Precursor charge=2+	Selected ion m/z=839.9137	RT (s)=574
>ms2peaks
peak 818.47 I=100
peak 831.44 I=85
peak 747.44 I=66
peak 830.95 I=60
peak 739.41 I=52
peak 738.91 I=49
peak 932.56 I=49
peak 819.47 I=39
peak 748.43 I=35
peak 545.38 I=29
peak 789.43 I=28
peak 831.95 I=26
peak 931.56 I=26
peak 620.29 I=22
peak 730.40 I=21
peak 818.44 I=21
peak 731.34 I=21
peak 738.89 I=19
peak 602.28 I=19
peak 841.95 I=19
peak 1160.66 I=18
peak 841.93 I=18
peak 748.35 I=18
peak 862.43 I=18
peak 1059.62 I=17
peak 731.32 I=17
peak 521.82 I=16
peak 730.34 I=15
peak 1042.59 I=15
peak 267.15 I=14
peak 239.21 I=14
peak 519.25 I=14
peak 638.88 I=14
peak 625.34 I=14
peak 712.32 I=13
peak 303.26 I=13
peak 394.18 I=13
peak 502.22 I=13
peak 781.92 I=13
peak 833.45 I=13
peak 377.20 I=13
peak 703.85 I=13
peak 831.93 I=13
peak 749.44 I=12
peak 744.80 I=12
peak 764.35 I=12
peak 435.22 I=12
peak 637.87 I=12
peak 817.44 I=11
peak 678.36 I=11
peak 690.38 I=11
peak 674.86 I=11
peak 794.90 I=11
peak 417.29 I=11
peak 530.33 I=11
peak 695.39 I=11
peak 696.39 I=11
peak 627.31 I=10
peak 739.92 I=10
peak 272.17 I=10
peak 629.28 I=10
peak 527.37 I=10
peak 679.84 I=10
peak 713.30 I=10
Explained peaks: 303.26 y2 +RK | 545.38 y4 +EL | 747.44 y6 +SD | 818.47 y7 +A | 931.56 y8 +L | 1059.62 y9 +Q | 530.33 y9^2 | 1160.66 y10 +T | 637.87 y11^2 +N | 695.39 y12^2 +D | 738.91 y13^2 +S | 789.43 y14^2 +T | 519.25 b5 | 620.29 b6 +T | 932.56 b9 +QLA | 527.37 y4-H2O | 1042.59 y9-NH3 | 272.17 b3-H2O | 502.22 b5-NH3 | 602.28 b6-H2O | 730.34 b7-H2O | 377.20 a4 | 833.45 a8 | 830.95 prec-H2O^2 | 819.47 y7 13C
Suggested sequence: TTSDNTQLASDELRK (secure, 99%)
Chemical formula: C67H115N21O29 | Precursor error: -2.4 ppm | Bond coverage: 11 of 14 | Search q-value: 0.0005 | Organism: Saccharomyces cerevisiae | Termini: one end was not made by the enzyme

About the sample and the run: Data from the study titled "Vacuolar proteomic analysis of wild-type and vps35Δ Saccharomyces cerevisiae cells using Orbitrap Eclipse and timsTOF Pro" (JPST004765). Species: Saccharomyces cerevisiae. Recorded for this sample: strain: BY4741; material: isolated vacuoles; genotype: vps35 deletion; time: stationary phase. The digest was prepared with trypsin. Expect fragment mass errors of up to 0.5 m/z.